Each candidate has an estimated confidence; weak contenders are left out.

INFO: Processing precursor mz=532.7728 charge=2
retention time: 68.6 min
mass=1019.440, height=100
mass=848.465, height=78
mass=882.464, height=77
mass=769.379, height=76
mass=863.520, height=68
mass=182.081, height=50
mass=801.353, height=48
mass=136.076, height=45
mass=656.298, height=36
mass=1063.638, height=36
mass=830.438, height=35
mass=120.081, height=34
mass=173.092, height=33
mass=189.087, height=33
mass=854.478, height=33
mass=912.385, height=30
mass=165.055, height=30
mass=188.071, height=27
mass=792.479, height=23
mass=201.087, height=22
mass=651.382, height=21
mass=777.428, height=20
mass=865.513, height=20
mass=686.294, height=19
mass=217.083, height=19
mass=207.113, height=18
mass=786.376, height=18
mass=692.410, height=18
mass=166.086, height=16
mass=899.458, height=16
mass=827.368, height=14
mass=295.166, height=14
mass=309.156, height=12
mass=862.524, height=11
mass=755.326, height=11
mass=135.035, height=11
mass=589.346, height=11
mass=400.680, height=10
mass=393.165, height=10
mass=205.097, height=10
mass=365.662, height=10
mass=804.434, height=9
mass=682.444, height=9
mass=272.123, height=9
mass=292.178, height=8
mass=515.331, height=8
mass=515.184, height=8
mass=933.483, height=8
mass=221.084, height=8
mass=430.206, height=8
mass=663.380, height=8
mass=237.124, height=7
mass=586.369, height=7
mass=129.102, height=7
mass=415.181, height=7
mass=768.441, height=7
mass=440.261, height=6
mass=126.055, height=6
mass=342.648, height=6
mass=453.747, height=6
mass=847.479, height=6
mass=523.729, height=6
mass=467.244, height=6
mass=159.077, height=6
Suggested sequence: SEANVREIF
Confidence in the match: 99%
Close rivals: none
Mods: none
Formula: C46H73N13O16
Calculated mass: 1063.5298 Da
Explained intensity: 17%
From protein: Transitional endoplasmic reticulum ATPase (VCP, P55072)
Residues: 555-563
Protein's organism: Homo sapiens
Precursor neutral mass: 1063.531 Da
Residues the ladder does not order: S1-E2, V5-E7
Peak identities: {"848.465": "y7+", "120.081": "imm F", "189.087": "a2+", "777.428": "y6+", "217.083": "b2+", "786.376": "b7+", "166.086": "y1+", "899.458": "b8+", "663.380": "y5+"}

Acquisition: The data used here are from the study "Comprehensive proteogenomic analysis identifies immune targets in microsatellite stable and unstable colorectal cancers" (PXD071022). The sample was taken from Homo sapiens. Sample details: material: primary tumor tissue (sigmoid colon); clinical group: colon adenocarcinoma; extract: HLA class I peptides (W6/32 immunoprecipitation). These peptides were analyzed without prior protease digestion. MS used: Orbitrap Ascend.